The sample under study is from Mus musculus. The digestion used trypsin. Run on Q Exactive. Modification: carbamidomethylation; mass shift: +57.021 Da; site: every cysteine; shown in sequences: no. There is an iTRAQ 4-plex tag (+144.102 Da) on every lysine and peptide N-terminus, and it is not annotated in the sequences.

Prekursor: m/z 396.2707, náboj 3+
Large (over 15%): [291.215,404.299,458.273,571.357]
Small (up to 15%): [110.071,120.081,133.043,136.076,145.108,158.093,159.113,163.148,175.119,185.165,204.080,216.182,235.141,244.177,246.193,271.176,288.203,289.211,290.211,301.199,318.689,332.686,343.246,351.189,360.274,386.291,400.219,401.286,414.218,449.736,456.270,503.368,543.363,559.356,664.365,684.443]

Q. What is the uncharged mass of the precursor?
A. The calculation (m/z − 1.00728) × 3 returns 1185.790 Da.

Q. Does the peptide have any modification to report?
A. No modifications to list.

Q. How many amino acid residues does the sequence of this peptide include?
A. The peptide is 8 residues long.

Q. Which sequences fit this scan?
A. VVDLLVIK 99%

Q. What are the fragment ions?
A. b3 (458.27) | y1 (291.22) | y2 (404.30) | b4 (571.36) | y3 (503.37) | whole tag (145.11) | b1 (244.18) | a4 (543.36) | b2 (343.25) | a1 (216.18) | b5 (684.44) | y2-H2O (386.29)